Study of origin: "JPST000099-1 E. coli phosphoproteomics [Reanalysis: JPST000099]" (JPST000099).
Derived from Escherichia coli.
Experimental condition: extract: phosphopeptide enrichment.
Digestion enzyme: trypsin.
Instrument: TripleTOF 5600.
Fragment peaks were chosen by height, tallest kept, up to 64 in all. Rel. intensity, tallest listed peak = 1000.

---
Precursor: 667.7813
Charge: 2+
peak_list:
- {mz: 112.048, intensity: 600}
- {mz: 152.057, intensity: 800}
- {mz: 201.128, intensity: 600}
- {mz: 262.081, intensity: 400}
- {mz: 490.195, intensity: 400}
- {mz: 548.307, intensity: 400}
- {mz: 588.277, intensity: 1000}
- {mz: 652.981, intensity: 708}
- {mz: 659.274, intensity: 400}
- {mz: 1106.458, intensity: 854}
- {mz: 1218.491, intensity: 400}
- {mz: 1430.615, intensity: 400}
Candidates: {"VENM(ox)EQYYDK": "probable"}
Mods: oxidation on M4
Monoisotopic mass: 1333.5496 Da
Precursor mass error: -1.2 ppm
From protein: Cytochrome c-552 (nrfA, P0ABL0)
Protein positions: 235-244
Protein's organism: Escherichia coli
Measured neutral mass: 1333.548 Da
Matched peaks:
b4 490.195
y4 588.277
prec-NH3^2 659.274
y8 1106.458